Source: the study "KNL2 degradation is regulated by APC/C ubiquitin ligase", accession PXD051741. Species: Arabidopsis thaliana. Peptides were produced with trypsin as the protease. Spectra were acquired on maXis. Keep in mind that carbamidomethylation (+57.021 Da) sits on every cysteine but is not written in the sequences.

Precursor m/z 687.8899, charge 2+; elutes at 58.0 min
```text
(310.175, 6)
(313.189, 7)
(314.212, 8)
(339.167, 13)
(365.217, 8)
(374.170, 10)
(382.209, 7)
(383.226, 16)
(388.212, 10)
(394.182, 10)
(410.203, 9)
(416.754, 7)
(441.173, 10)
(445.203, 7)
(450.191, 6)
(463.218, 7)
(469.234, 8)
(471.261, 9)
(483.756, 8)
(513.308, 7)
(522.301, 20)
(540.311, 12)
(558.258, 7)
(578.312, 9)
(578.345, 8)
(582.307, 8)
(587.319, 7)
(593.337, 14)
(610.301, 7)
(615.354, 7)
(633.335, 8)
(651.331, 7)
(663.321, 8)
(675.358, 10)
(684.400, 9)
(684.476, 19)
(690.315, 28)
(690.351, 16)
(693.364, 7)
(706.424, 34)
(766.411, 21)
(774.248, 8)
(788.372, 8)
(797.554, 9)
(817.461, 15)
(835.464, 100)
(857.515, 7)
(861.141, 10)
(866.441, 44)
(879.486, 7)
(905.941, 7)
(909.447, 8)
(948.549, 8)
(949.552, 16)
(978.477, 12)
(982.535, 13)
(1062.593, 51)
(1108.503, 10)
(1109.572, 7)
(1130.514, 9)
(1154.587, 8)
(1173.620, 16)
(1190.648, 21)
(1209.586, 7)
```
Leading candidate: ALQNIELASFLR
Reliability: high
Mods: none; Calculated mass: 1373.7667 Da; Explained intensity: 37%; Backbone bonds with an ion: 7 of 11; Observed mass: 1373.765 Da; Residues the ladder does not order: A1-L2, S9-R12
Labelled peaks:
```text
(310.175, 6) <none>
(313.189, 7) <b3>
(314.212, 8) <none>
(339.167, 13) <none>
(365.217, 8) <none>
(374.170, 10) <none>
(382.209, 7) <none>
(383.226, 16) <none>
(388.212, 10) <none>
(394.182, 10) <none>
(410.203, 9) <b4-17>
(416.754, 7) <none>
(441.173, 10) <none>
(445.203, 7) <none>
(450.191, 6) <none>
(463.218, 7) <none>
(469.234, 8) <none>
(471.261, 9) <none>
(483.756, 8) <none>
(513.308, 7) <none>
(522.301, 20) <y4>
(540.311, 12) <b5>
(558.258, 7) <none>
(578.312, 9) <none>
(578.345, 8) <none>
(582.307, 8) <none>
(587.319, 7) <y10-17^2>
(593.337, 14) <y5>
(610.301, 7) <none>
(615.354, 7) <none>
(633.335, 8) <none>
(651.331, 7) <none>
(663.321, 8) <none>
(675.358, 10) <none>
(684.400, 9) <none>
(684.476, 19) <none>
(690.315, 28) <none>
(690.351, 16) <none>
(693.364, 7) <none>
(706.424, 34) <y6>
(766.411, 21) <none>
(774.248, 8) <none>
(788.372, 8) <none>
(797.554, 9) <none>
(817.461, 15) <y7-18>
(835.464, 100) <y7>
(857.515, 7) <none>
(861.141, 10) <none>
(866.441, 44) <none>
(879.486, 7) <none>
(905.941, 7) <none>
(909.447, 8) <none>
(948.549, 8) <y8>
(949.552, 16) <none>
(978.477, 12) <none>
(982.535, 13) <none>
(1062.593, 51) <y9>
(1108.503, 10) <none>
(1109.572, 7) <none>
(1130.514, 9) <none>
(1154.587, 8) <none>
(1173.620, 16) <y10-17>
(1190.648, 21) <y10>
(1209.586, 7) <none>
```